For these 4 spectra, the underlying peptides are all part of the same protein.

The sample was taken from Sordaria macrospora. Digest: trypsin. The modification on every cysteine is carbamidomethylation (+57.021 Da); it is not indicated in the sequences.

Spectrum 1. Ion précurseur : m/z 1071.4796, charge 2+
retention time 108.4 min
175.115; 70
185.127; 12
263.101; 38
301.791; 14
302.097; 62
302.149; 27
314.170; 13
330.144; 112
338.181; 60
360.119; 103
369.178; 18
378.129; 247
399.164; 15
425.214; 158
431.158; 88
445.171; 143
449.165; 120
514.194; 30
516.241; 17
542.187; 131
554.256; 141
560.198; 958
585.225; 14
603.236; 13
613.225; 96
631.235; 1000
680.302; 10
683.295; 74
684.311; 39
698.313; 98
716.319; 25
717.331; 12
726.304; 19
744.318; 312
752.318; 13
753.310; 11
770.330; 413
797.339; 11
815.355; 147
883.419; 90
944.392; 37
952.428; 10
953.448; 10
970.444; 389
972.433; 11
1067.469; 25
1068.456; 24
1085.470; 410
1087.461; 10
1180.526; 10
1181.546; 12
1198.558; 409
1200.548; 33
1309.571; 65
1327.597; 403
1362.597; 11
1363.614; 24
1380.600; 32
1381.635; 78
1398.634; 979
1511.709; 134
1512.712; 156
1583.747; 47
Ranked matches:
1) [Gln->pyro-Glu]-QAFDDAIAELDSLSEESYR | very strong, 99%
Interpreted peaks: 185.13 [AI internal] | 263.10 [FD internal] | 302.10 [DDA internal] | 302.15 [a3] | 314.17 [IAE internal] | 330.14 [b3] | 338.18 [y2] | 378.13 [FDD internal] | 425.21 [y3] | 445.17 [b4] | 449.17 [AFDD internal] | 542.19 [b5-H2O] | 554.26 [y4] | 560.20 [b5] | 603.24 [a6] | 613.23 [b6-H2O] | 631.24 [b6] | 683.30 [y5] | 716.32 [a7] | 726.30 [b7-H2O] | 744.32 [b7] | 752.32 [y6-H2O] | 753.31 [y6-NH3] | 770.33 [y6] | 797.34 [b8-H2O] | 815.36 [b8] | 883.42 [y7] | 944.39 [b9] | 952.43 [y8-H2O] | 970.44 [y8] | 1067.47 [y9-H2O] | 1085.47 [y9] | 1198.56 [y10] | 1327.60 [y11] | 1398.63 [y12] | 1511.71 [y13] | 1512.71 [y13 13C]

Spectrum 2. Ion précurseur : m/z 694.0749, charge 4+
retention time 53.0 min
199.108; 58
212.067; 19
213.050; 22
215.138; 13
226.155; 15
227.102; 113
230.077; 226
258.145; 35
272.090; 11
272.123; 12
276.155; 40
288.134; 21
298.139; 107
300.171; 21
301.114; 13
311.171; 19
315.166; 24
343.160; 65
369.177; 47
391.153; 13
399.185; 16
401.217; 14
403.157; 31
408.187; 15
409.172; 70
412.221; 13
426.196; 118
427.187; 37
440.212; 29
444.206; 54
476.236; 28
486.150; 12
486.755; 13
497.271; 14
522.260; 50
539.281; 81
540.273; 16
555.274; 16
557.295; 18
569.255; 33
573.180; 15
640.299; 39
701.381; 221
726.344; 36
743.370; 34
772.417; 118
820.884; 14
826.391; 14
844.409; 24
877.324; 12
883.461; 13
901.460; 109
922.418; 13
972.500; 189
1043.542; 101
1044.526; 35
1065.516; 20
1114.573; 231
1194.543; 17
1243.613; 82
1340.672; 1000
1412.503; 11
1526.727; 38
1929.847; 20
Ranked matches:
1) DNLTLWTSSDNGEPEAAAEAPKAEEK | very strong, 99%
Interpreted peaks: 199.11 [EP-CO internal] | 212.07 [b2-H2O] | 213.05 [b2-NH3] | 215.14 [LT internal] | 226.16 [PK internal] | 227.10 [EP internal] | 230.08 [b2] | 258.15 [y7+++] | 272.12 [EAA internal] | 276.16 [y2] | 288.13 [WT internal] | 298.14 [PEA internal] | 300.17 [LW internal] | 301.11 [NGE internal] | 315.17 [a3] | 343.16 [b3] | 369.18 [PEAA internal] | 401.22 [TLW internal] | 426.20 [b4-H2O] | 427.19 [b4-NH3] | 440.21 [PEAAA internal] | 444.21 [b4] | 476.24 [y4] | 486.76 [y9++] | 539.28 [b5-H2O] | 540.27 [b5-NH3] | 555.27 [PKAEE internal] | 557.30 [b5] | 569.26 [PEAAAE internal] | 701.38 [y6] | 726.34 [b6-NH3] | 743.37 [b6] | 772.42 [y7] | 820.88 [y16++] | 844.41 [b7] | 883.46 [y8-H2O] | 901.46 [y8] | 972.50 [y9] | 1043.54 [y10] | 1114.57 [y11] | 1243.61 [y12] | 1340.67 [y13] | 1526.73 [y15] | 1929.85 [y19]

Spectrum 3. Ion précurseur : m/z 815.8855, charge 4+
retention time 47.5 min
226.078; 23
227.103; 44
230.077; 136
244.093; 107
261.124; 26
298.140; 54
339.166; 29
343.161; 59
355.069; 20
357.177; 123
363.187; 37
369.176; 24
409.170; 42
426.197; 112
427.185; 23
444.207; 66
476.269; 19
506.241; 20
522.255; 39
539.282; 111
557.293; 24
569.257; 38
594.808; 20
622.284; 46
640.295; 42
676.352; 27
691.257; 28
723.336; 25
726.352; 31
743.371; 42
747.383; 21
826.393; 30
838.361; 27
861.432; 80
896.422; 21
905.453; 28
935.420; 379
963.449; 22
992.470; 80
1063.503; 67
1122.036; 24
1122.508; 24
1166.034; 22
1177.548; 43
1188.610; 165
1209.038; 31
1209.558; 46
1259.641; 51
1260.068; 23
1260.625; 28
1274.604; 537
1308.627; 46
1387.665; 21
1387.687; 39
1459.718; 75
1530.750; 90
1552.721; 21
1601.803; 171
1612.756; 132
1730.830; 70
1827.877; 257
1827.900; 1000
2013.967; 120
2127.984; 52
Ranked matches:
1) DNLTLWTSSDNGEPEAAAEAPKAEEKTEEK | very strong, 99%
Interpreted peaks: 227.10 [EP internal] | 230.08 [b2] | 298.14 [PEA internal] | 343.16 [b3] | 369.18 [PEAA internal] | 426.20 [b4-H2O] | 427.19 [b4-NH3] | 444.21 [b4] | 506.24 [y4] | 539.28 [b5-H2O] | 557.29 [b5] | 569.26 [PEAAAE internal] | 594.81 [y10++] | 726.35 [b6-NH3] | 743.37 [b6] | 905.45 [y17-H2O++] | 963.45 [y8] | 1122.04 [y21++] | 1188.61 [y10] | 1209.04 [y23++] | 1259.64 [y11] | 1459.72 [y13] | 1530.75 [y14] | 1601.80 [y15] | 1730.83 [y16] | 1827.90 [y17] | 2013.97 [y19] | 2127.98 [y20]
Further peaks fit a co-eluting peptide: QDLPNAMNAAEITDK (2+, m/z 815.89): 244.09 [b2] | 357.18 [b3] | 363.19 [y3] | 476.27 [y4] | 676.35 [y6] | 747.38 [y7] | 861.43 [y8] | 992.47 [y9] | 1063.50 [y10] | 1177.55 [y11] | 1274.60 [y12] | 1387.69 [y13]

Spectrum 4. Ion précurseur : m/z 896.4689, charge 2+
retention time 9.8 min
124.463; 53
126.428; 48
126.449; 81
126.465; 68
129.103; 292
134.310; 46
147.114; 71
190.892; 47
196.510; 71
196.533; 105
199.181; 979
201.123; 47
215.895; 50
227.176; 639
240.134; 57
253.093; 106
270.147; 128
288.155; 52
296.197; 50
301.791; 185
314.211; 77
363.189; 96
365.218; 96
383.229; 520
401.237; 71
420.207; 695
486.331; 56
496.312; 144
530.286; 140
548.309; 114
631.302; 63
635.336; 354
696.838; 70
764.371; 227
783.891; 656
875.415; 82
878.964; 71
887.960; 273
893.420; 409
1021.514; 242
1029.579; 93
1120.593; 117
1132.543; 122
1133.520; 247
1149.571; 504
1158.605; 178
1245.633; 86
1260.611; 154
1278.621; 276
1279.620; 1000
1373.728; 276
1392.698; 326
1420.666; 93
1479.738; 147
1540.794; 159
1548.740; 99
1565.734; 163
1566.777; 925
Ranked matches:
1) IISSIEQKEESKGSEK | very strong, 99%
Interpreted peaks: 129.10 [y1-H2O] | 147.11 [y1] | 199.18 [a2] | 201.12 [IS internal] | 227.18 [b2] | 270.15 [ISS-H2O internal] | 288.16 [ISS internal] | 296.20 [b3-H2O] | 314.21 [b3] | 363.19 [y3] | 383.23 [b4-H2O] | 401.24 [b4] | 420.21 [y4] | 496.31 [b5-H2O] | 530.29 [y5-H2O] | 548.31 [y5] | 631.30 [y11-NH3++] | 635.34 [y6] | 764.37 [y7] | 875.42 [y8-H2O] | 887.96 [precursor-NH3++] | 893.42 [y8] | 1021.51 [y9] | 1132.54 [y10-NH3] | 1149.57 [y10] | 1260.61 [y11-H2O] | 1278.62 [y11] | 1548.74 [y14-NH3] | 1565.73 [y14]

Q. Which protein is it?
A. 14-3-3 domain-containing protein (SMACR_04577, A0A8S9A2I6).

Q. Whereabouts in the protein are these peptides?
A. IISSIEQKEESKGSEK (42-57), QAFDDAIAELDSLSEESYR (177-195), DNLTLWTSSDNGEPEAAAEAPKAEEK (206-231), DNLTLWTSSDNGEPEAAAEAPKAEEKTEEK (206-235).

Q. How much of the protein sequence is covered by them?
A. 65 out of 247 residues (26%).